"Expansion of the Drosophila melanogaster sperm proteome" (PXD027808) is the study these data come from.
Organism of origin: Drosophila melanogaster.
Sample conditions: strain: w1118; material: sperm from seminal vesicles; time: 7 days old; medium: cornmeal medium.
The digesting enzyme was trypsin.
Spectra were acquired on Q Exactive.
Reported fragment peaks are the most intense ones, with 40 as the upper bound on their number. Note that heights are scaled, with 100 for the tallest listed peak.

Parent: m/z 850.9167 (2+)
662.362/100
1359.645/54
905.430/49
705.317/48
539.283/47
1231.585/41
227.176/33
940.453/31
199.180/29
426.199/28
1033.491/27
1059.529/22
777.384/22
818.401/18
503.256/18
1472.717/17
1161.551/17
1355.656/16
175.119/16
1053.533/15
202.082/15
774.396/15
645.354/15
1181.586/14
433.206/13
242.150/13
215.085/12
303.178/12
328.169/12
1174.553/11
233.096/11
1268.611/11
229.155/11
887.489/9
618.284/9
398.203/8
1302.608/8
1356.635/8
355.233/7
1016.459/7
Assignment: MTISSQLYDPLNYR, 0.99
Mods: none | Precursor error: -3.0 ppm | Explained intensity: 36% | Bonds covered: 9 of 13 | Protein: Male fertility factor kl3 (kl-3, A8Y5B7) | Protein's organism: Drosophila melanogaster | Residues the ladder does not order: M1-T2, P10-Y13
Interpreted peaks:
| m/z | ion |
|---|---|
| 175.119 | y1 +R |
| 662.362 | y5 |
| 777.384 | y6 +D |
| 940.453 | y7 +Y |
| 1053.533 | y8 +L |
| 1181.586 | y9 +Q |
| 1268.611 | y10 +S |
| 1355.656 | y11 +S |
| 233.096 | b2 +MT |
| 433.206 | b4 +IS |
| 215.085 | b2-H2O |
| 328.169 | b3-H2O |
| 1231.585 | b11-H2O |